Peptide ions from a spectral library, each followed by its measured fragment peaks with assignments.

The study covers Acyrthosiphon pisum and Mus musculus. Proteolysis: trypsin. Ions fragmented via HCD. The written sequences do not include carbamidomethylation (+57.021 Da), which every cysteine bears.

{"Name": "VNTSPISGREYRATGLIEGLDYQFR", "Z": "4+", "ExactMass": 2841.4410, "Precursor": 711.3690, "peak_list": [[110.071,13.04],[116.071,3.20],[120.081,13.92,"immonium F"],[126.128,7.82],[127.087,6.82],[127.125,10.83],[127.131,11.19],[128.128,12.46],[129.102,3.92],[134.148,5.67],[136.076,26.12,"immonium Y"],[143.081,3.63],[143.118,8.86],[158.092,6.54,"y1-NH3"],[161.092,4.18],[169.097,19.87],[171.076,4.90],[175.119,24.94,"y1"],[178.053,4.80],[183.149,9.82,"int(PI-CO)"],[186.124,7.31,"a2"],[188.103,3.37,"int(NT-CO)"],[197.092,15.17,"b2-NH3"],[198.087,3.42,"int(NT-H2O)"],[210.025,3.97],[211.144,3.16,"int(PI)"],[214.119,26.93,"b2"],[216.098,7.41,"int(NT)"],[221.129,3.24],[251.103,5.33],[292.129,3.13,"int(YQ)"],[297.156,3.66,"b3-H2O"],[305.161,6.04,"y2-NH3"],[315.167,4.80,"b3"],[322.188,7.38,"y2"],[433.219,3.91,"y3-NH3"],[450.246,9.83,"y3"],[451.320,9.54],[613.310,61.87,"y4"],[637.354,3.38],[728.336,39.48,"y5"],[765.387,3.70],[772.415,5.73],[782.409,3.58],[795.907,3.48],[800.925,3.96],[801.931,4.25],[808.420,3.23],[808.753,6.44],[814.424,34.79,"y21^3"],[814.758,59.52,"y21^3 isotope"],[829.436,6.06],[837.765,4.26],[837.950,14.32],[841.421,7.45,"y6"],[843.434,29.81,"y22^3"],[844.952,3.53],[851.948,9.49,"b16^2"],[852.450,12.55,"b16^2 isotope"],[862.441,6.02],[866.455,5.41],[871.114,4.78],[871.448,9.05],[877.118,51.46,"y23^3"],[877.452,100.00,"y23^3 isotope"],[880.443,3.18],[894.495,7.71],[898.442,35.28,"y7"],[901.466,14.37,"y15^2"],[903.458,4.00],[908.491,5.62,"b17^2"],[909.128,12.59],[909.461,36.13],[914.980,13.07],[915.132,44.51,"y24^3"],[915.467,95.21,"y24^3 isotope"],[923.476,3.97],[942.467,3.97],[951.989,3.30],[958.498,6.74],[959.004,10.09],[973.014,5.55,"b18^2"],[973.515,7.67,"b18^2 isotope"],[987.520,4.79],[993.011,3.74,"b19-NH3^2"],[1001.522,11.93,"b19^2"],[1009.022,16.56],[1027.485,23.56,"y8"],[1057.536,7.09],[1064.035,4.21,"y18-NH3^2"],[1066.044,12.31],[1107.553,16.30,"y19-NH3^2"],[1115.578,3.24,"b21^2"],[1116.078,6.50,"b21^2 isotope"],[1140.571,8.87,"y9"],[1155.086,3.40],[1164.093,6.04,"y20-NH3^2"],[1212.619,9.27,"y21-NH3^2"],[1256.637,4.12],[1482.760,3.27,"y13"]]}
Confidence in the match: 0.99